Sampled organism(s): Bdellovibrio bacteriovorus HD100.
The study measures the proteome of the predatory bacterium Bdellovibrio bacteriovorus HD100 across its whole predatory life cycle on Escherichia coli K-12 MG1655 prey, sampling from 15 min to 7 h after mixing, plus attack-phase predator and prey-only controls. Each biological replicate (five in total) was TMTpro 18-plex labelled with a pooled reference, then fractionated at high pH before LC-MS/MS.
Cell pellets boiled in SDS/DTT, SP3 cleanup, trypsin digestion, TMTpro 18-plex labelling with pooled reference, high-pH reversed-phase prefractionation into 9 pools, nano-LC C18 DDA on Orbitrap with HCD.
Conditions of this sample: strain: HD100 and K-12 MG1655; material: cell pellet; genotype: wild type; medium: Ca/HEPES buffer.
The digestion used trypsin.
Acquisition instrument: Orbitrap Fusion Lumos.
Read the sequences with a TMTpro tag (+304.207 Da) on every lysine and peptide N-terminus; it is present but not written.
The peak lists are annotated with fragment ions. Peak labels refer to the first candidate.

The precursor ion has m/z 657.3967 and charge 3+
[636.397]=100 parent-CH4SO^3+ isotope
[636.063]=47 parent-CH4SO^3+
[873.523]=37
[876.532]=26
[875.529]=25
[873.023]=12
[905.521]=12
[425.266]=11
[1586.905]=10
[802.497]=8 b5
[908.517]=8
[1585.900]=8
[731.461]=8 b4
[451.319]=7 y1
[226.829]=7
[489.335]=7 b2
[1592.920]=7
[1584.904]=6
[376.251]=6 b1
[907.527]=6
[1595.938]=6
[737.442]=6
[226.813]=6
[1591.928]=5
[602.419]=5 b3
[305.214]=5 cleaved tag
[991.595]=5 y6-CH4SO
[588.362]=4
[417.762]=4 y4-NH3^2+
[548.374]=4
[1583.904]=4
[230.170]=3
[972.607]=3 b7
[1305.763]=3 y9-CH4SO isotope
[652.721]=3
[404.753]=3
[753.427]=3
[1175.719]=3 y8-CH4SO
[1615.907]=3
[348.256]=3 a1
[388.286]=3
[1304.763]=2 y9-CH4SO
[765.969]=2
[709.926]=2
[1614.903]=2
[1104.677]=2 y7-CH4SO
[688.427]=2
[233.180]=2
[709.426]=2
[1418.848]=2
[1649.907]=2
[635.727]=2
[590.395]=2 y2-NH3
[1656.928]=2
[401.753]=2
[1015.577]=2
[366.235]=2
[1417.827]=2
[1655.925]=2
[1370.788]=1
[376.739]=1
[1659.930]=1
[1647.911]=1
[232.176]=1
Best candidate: ALLEALGM[Oxidation]PFRK, 90%
Precursor error: +0.1 ppm
Protein: Large ribosomal subunit protein uL5 (rplE, Q6MJ25)
Protein positions: 168-179